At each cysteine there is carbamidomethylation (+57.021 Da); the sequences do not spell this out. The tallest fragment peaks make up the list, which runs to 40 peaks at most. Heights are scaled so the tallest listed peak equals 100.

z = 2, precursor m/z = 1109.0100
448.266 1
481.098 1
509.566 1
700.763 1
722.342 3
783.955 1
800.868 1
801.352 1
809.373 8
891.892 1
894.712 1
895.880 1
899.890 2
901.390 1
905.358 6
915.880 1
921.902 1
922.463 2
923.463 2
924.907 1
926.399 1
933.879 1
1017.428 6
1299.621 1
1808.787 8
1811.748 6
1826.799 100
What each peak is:
b16-H2O	1808.787
b16	1826.799
Possible peptides:
- RYAEVADAGSIFM(ox)DHFTDR: 45%

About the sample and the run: Species: Homo sapiens. The digestion used trypsin. The measurements used timsTOF Pro as the mass spectrometer and CID for fragmentation.